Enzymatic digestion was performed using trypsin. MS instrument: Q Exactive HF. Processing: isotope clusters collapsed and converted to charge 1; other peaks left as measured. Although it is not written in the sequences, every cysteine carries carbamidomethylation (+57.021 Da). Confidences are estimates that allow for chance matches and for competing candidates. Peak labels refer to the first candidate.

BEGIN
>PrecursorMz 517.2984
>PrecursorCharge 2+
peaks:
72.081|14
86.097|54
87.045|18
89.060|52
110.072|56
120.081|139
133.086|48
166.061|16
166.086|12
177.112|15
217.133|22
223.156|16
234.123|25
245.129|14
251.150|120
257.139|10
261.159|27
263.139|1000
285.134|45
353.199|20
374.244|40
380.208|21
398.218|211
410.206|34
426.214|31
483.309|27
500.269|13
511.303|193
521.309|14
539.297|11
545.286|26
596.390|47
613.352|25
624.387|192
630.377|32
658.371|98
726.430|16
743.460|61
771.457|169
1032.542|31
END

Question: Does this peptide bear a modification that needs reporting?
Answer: The answer is no.

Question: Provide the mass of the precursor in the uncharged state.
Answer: A neutral mass of 1032.582 Da follows from (m/z − 1.00728) × 2.

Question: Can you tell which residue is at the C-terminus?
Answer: F, that is, phenylalanine.

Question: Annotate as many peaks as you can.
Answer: y1 +F (166.086), y2 +P (263.139), y3 +F (410.206), b2 +LH (251.150), b3 +F (398.218), b4 +L (511.303), b5 +L (624.387), b6 +F (771.457), y2-H2O (245.129), b3-H2O (380.208), a2 (223.156), a4 (483.309), a5 (596.390), a6 (743.460), int HF-CO (257.139), int FL (261.159), int HF (285.134), int FLL (374.244), int FLLF (521.309), immonium L/I (86.097), immonium H (110.072), immonium F (120.081)

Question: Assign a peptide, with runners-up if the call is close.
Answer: LHFLLFPF [95%]